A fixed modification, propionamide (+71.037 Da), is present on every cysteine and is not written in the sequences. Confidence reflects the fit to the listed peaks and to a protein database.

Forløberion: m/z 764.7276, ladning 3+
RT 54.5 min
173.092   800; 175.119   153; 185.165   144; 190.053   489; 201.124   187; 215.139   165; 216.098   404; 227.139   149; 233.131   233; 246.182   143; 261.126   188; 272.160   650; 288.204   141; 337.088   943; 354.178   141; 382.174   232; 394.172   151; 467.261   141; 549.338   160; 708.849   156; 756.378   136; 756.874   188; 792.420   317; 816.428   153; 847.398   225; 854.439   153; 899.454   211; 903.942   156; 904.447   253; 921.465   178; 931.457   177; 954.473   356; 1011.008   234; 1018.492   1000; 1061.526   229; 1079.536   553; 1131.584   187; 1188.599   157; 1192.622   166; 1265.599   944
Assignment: TAVITIENGKPIQFNEQMMK (prob. 0.90)
Modifications: none | Cleavages seen: 6 of 19 | Source protein: Kynurenine/alpha-aminoadipate aminotransferase, mitochondrial (AADAT, Q5E9N4) | Protein positions: 50-69 | Neutral mass: 2291.161 Da
Assignments:
173.092   800 <b2>; 175.119   153 <?>; 185.165   144 <?>; 190.053   489 <?>; 201.124   187 <?>; 215.139   165 <?>; 216.098   404 <?>; 227.139   149 <?>; 233.131   233 <?>; 246.182   143 <?>; 261.126   188 <y2-NH3>; 272.160   650 <b3>; 288.204   141 <?>; 337.088   943 <?>; 354.178   141 <?>; 382.174   232 <?>; 394.172   151 <?>; 467.261   141 <?>; 549.338   160 <?>; 708.849   156 <?>; 756.378   136 <?>; 756.874   188 <?>; 792.420   317 <?>; 816.428   153 <?>; 847.398   225 <y14++>; 854.439   153 <?>; 899.454   211 <?>; 903.942   156 <y15++>; 904.447   253 <y15++ 13C>; 921.465   178 <?>; 931.457   177 <?>; 954.473   356 <y16++>; 1011.008   234 <y17++>; 1018.492   1000 <?>; 1061.526   229 <?>; 1079.536   553 <?>; 1131.584   187 <?>; 1188.599   157 <?>; 1192.622   166 <?>; 1265.599   944 <y10>

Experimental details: The sample comes from Bos taurus. Recorded for this sample: strain: German Holstein; material: kidney cortex and medulla; medium: total mixed ration, 15% crude protein. The protein sample was treated with trypsin for digestion. Acquisition instrument: Q Exactive HF.